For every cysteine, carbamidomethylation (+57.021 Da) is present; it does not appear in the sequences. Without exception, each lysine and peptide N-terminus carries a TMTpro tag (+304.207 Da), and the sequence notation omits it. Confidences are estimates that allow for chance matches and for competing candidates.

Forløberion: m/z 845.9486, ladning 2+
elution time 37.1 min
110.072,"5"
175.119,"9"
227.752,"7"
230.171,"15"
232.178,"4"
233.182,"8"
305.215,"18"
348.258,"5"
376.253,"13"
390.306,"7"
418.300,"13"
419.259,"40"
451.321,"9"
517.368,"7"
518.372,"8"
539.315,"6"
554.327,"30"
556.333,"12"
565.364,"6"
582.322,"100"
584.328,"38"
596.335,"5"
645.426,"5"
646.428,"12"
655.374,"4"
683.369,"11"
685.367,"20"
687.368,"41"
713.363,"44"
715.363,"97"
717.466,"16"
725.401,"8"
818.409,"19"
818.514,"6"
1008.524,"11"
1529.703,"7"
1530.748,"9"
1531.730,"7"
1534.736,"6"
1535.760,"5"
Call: AYGSPWCNK - 90%
Modifications: only the fixed ones; Elemental formula: C64[13C]14H117N15[15N]4O20S; Calculated monoisotopic mass: 1689.8794 Da; Bond coverage: 7 of 8; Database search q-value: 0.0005; Taxon: Homo sapiens; Neutral mass: 1689.883 Da
Interpreted peaks: intact tag 305.22, b1 376.25, b4 683.37, y5 1008.52, y1 451.32, y3 725.40, b2 539.32, y2 565.36, b3 596.34, a1 348.26, a4 655.37

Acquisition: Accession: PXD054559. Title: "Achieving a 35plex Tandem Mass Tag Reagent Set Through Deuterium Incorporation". Taxonomy: Homo sapiens. Experimental condition: material: cells. Protease used: trypsin. Fragmentation technique: HCD.